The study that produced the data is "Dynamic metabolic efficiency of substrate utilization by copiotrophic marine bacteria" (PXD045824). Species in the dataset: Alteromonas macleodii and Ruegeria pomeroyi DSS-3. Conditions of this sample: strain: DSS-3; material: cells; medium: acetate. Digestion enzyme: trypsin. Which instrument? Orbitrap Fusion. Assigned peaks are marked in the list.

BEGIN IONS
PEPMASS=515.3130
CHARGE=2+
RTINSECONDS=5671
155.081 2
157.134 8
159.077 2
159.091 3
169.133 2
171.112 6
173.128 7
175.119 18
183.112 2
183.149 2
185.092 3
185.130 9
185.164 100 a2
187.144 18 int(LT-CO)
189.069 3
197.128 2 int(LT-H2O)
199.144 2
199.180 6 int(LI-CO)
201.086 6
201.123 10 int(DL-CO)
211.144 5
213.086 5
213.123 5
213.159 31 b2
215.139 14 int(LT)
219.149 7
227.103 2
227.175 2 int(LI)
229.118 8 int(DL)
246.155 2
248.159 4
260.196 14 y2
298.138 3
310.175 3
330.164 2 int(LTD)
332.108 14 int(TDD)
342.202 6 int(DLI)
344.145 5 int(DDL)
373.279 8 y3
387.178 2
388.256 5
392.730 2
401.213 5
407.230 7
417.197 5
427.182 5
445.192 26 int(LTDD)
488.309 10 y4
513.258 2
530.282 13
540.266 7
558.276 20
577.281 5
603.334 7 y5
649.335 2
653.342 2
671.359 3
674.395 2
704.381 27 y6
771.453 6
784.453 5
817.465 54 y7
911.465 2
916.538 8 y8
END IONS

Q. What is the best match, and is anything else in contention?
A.
1. LVLTDDLIK: high

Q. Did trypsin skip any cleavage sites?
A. No, none.

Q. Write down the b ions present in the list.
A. b2.